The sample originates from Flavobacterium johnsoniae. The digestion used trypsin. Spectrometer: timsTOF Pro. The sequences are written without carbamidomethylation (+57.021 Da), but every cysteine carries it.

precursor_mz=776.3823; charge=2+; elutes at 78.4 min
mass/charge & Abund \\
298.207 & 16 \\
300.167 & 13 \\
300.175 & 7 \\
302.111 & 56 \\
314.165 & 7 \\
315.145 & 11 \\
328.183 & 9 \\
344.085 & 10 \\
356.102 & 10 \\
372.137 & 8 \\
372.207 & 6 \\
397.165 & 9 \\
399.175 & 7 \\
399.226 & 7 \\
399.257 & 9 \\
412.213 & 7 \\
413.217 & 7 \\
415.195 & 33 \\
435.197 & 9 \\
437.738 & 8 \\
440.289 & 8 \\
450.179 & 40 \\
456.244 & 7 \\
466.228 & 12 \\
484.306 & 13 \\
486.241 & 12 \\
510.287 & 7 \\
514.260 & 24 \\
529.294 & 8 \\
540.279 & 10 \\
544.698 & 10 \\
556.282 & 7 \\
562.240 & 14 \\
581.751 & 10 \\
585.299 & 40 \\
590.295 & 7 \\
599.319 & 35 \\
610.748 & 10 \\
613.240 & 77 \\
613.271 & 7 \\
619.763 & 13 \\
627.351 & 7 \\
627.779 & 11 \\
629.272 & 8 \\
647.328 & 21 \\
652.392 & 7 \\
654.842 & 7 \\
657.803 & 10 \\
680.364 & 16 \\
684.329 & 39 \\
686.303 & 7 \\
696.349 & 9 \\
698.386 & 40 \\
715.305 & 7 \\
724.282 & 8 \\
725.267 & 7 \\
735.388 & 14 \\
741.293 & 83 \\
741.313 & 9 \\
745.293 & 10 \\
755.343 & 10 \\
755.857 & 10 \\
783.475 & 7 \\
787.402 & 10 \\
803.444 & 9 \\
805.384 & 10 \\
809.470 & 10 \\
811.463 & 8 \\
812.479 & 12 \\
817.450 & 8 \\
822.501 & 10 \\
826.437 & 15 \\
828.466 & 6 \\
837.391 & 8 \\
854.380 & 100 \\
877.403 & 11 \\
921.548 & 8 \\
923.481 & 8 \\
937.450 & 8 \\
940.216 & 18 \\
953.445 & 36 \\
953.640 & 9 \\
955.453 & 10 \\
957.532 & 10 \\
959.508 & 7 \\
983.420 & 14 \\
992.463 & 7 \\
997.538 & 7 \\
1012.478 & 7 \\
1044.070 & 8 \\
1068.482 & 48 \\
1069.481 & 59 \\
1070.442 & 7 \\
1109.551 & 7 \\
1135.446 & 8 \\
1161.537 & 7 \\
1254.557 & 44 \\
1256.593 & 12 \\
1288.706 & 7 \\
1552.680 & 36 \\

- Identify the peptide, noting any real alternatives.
  IALWDVLQYCDR
Conf.: secure, 99%

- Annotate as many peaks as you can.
  854.380 y6
741.293 y5
613.240 y4
1069.481 y8 M+1
1068.482 y8
1254.557 y9
450.179 y3
698.386 b6
684.329 y10(2+)
953.445 y7
599.319 b5
415.195 int(LWD)
680.364 b6-18
298.207 b3
627.779 y9(2+)
811.463 b7
724.282 y5-17
456.244 int(DVLQ)
783.475 a7

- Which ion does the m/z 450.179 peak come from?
  The annotation at m/z 450.179 is y3, which stands for the last 3 residues (CDR), charge 1+.

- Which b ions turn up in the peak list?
  b3, b5, b6 and b7.